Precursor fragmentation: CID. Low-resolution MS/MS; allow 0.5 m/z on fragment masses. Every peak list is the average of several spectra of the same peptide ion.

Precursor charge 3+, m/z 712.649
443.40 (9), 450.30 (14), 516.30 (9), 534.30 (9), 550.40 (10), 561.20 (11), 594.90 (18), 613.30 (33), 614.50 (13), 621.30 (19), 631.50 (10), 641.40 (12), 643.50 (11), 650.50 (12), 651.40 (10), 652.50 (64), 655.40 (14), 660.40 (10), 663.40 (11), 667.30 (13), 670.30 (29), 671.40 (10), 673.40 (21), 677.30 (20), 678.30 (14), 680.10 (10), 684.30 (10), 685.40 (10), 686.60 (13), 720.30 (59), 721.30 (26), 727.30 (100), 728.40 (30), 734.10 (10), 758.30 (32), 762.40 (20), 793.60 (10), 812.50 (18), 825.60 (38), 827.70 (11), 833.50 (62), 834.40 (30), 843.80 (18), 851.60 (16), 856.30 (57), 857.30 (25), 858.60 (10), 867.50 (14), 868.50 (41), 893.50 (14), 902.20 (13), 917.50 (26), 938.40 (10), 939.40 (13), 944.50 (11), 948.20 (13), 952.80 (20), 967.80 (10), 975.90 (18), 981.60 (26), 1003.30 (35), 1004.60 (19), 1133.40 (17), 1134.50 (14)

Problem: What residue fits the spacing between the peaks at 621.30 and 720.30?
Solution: Gap of 99.00 observed, consistent with residue mass 99.07 for valine (V).

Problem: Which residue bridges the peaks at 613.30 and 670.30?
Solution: The match is glycine (G): gap 57.00, residue mass 57.02.

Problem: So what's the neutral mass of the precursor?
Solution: Multiplying (m/z − 1.00728) by 3 gives a neutral mass of 2134.925 Da.

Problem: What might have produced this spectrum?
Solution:
1. ADFTDAVIDNAFEGGYM[Oxidation]AGR, 99%

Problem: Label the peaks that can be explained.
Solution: 450.30 = y4+; 594.90 = y11++; 613.30 = y5+; 621.30 = b6+; 652.50 = y12++; 670.30 = y6+; 671.40 = y6+ isotope; 720.30 = b7+; 721.30 = b7+ isotope; 727.30 = y7+; 728.40 = y7+ isotope; 734.10 = b14++; 758.30 = y14++; 762.40 = b15++; 833.50 = b8+; 834.40 = b8+ isotope; 843.80 = b16++; 851.60 = y16++; 856.30 = y8+; 857.30 = y8+ isotope; 917.50 = b17++; 952.80 = b18++; 975.90 = y18++; 981.60 = b19++; 1003.30 = y9+

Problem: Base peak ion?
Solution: That peak, m/z 727.30, is y7+: the last 7 residues (GGYMAGR), charge 1+.